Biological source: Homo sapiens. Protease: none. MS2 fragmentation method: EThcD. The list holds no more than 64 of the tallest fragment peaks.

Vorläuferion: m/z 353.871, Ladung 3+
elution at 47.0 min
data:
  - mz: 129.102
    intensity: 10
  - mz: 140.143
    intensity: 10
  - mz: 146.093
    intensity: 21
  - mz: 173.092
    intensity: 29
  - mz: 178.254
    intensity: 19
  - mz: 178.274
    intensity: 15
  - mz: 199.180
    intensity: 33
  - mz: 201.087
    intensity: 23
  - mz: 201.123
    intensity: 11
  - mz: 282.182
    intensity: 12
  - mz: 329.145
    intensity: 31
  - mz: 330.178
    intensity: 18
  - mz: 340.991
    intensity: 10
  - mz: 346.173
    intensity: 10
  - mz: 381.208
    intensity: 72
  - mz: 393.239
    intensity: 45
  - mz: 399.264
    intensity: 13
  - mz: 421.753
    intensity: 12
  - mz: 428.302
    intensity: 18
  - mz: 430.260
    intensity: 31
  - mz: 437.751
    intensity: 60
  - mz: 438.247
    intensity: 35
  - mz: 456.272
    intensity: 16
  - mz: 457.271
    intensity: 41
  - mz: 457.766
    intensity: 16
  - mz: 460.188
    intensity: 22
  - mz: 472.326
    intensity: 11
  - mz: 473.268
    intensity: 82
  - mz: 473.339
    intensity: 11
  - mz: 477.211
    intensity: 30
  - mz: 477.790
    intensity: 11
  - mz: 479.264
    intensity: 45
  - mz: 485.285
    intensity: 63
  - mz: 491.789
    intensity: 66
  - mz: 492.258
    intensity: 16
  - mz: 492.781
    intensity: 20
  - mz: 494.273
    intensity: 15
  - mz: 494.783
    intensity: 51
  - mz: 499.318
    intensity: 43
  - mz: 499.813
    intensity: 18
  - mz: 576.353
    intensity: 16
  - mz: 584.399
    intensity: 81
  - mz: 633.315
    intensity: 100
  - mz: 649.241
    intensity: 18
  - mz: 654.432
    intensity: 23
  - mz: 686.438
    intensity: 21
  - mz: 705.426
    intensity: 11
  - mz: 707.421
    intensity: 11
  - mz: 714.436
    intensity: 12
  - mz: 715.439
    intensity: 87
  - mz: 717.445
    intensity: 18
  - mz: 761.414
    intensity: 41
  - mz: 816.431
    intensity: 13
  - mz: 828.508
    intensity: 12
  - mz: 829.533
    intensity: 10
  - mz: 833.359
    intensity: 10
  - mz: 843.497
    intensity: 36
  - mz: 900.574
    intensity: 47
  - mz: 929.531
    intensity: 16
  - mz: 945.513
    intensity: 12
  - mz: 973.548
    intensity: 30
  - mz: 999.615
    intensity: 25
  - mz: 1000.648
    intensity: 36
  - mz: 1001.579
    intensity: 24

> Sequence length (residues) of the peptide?
The peptide has 9 residues.

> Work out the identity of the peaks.
- 430.260: y(7)^2
- 494.783: y(8)^2
- 428.302: z(4)
- 584.399: z(5)
- 715.439: z(6)
- 843.497: z(7)
- 201.087: b(2)
- 329.145: b(3)
- 460.188: b(4)
- 346.173: c(3)
- 477.211: c(4)
- 633.315: c(5)
- 761.414: c(6)
- 381.208: c(6)^2
- 437.751: c(7)^2
- 473.268: c(8)^2
- 714.436: y(6)-17
- 421.753: y(7)-17^2
- 973.548: z(8)+1
- 173.092: a(2)

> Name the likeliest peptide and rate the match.
AEQMRKIAL (prob. 99%)

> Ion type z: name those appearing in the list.
z4, z5, z6 and z7.

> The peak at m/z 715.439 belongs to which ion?
The ion observed at m/z 715.439 is z(6). It represents the last 6 residues (MRKIAL), charge 1+.